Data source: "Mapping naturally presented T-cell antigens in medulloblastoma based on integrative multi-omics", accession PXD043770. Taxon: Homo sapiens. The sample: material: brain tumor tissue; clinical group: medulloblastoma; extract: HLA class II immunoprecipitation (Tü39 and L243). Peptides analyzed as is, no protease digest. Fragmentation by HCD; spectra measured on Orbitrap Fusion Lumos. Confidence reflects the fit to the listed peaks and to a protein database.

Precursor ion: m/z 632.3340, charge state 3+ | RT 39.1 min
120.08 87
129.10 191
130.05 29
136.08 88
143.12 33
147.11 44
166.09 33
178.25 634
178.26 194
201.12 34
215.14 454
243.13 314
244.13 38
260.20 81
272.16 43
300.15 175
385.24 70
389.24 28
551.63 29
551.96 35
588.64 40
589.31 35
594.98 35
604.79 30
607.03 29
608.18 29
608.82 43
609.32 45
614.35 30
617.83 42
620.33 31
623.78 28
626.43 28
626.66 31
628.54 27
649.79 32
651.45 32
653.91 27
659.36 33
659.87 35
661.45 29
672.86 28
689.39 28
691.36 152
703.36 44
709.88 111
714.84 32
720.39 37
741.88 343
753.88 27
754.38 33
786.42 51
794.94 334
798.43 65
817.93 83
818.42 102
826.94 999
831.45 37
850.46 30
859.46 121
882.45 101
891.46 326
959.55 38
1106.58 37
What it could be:
1. LEGLTFQM(ox)KKNAEELK	near certain, 99%
Theoretical neutral mass: 1893.9870 Da
Precursor mass error: -3.6 ppm
Bonds covered: 14 of 15
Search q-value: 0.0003
From protein: Apolipoprotein A-IV (APOA4, P06727)
Position in protein: 238-253
Species: Homo sapiens
Stretches of unproven order: A12-E13
What each peak is:
147.11  y1 +K
260.20  y2 +L
389.24  y3 +E
589.31  y5 +AE
703.36  y6 +N
831.45  y7 +K
959.55  y8 +K
1106.58  y9 +M(ox)
617.83  y10++ +Q
691.36  y11++ +F
741.88  y12++ +T
798.43  y13++ +L
826.94  y14++ +G
551.63  y14+++
891.46  y15++ +E
243.13  b2 +LE
300.15  b3 +G
753.88  b13++
129.10  y1-H2O
608.82  y10-H2O++
609.32  y10-NH3++
659.36  y11-CH4SO++
709.88  y12-CH4SO++
794.94  y14-CH4SO++
817.93  y14-H2O++
818.42  y14-NH3++
859.46  y15-CH4SO++
882.45  y15-H2O++
215.14  a2
272.16  a3
626.66  prec-NH3+++
120.08  imm. F
551.96  y14+++ iso1
754.38  b13++ iso1